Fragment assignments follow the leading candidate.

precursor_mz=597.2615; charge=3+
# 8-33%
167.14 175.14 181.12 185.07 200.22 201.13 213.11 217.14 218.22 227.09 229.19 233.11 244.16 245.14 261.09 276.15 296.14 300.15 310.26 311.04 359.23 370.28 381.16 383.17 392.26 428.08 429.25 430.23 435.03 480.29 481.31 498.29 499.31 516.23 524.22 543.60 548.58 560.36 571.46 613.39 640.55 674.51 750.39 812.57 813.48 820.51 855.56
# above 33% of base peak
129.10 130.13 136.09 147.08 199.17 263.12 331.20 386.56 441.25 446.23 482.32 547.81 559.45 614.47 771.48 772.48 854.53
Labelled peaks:
y1-H2O 129.10
y1 147.08
y2-NH3 201.13
y2 218.22
b2 263.12
y3 331.20
y7^2+ 386.56
b3 392.26
y4 446.23
y5 559.45
y10^2+ 614.47
y6 674.51
y7 771.48
y7 isotope 772.48
Likeliest peptide: M(+15.99)DEGNFKT(+79.97)PDIDLAK (almost certain)
Elemental formula: C73H117N18O30PS | Protein: Neural cell adhesion molecule 1 (Ncam1, P13595) | Precursor neutral mass: 1788.763 Da

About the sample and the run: Sample organism: Mus musculus. Instrument for these spectra: Orbitrap Fusion Lumos. Fragment tolerance: 0.5 m/z.